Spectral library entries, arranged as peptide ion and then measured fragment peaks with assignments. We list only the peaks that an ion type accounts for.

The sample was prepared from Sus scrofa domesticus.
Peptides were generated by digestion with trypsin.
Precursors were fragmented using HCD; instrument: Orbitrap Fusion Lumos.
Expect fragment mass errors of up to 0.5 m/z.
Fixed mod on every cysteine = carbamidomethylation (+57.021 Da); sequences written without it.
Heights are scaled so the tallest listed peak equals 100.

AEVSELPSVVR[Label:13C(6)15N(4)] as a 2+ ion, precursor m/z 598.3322
185.18	56	y1
201.15	72	b2
284.13	12	y2
300.17	19	b3
383.11	9	y3
387.08	24	b4
498.36	12	y9++
516.26	9	b5
567.26	77	y5
568.20	28	y5 M+1
589.25	9	precursor-H2O++
680.39	29	y6
809.37	24	y7
810.35	11	y7 M+1
896.42	100	y8
897.38	24	y8 M+1
995.40	23	y9
996.43	14	y9 M+1
Posterior probability: 0.99

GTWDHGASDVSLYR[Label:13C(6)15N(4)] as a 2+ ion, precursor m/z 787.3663
185.19	11	y1
327.15	11	b3-H2O
557.84	64	y10++
569.12	18	a5
597.22	38	b5
598.13	11	b5 M+1
615.30	25	y11++
647.39	36	y5
648.26	12	y5 M+1
654.12	9	b6
708.17	39	y12++
758.75	10	y13++
778.53	100	precursor-H2O++
849.32	21	y7
920.39	23	y8
921.40	13	y8 M+1
927.24	12	b9
977.39	91	y9
978.42	49	y9 M+1
1114.49	28	y10
1115.42	10	y10 M+1
1229.42	14	y11
Posterior probability: 0.99

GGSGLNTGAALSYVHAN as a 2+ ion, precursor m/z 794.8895
241.10	18	b4-H2O
259.05	20	b4
341.16	66	y3
344.17	67	a5
354.12	22	b5-H2O
372.12	42	b5
440.17	23	y4
469.22	19	b6-NH3
473.14	22	y9++
486.17	16	b6
569.24	23	b7-H2O
570.20	25	b7-NH3
587.19	20	b7
603.21	26	y5
690.27	68	y6
691.28	24	y6 M+1
697.23	16	b9-H2O
698.30	22	b9-NH3
715.32	19	b9
768.28	17	b10-H2O
769.22	23	b10-NH3
785.99	82	precursor-H2O++
803.40	58	y7
804.29	20	y7 M+1
874.38	64	y8
875.40	41	y8 M+1
945.31	34	y9
946.27	17	y9 M+1
986.37	17	b12
1002.37	100	y10
1003.41	70	y10 M+1
1103.42	59	y11
1104.51	47	y11 M+1
1200.41	23	y12-NH3
1217.46	90	y12
1218.50	48	y12 M+1
Posterior probability: 0.99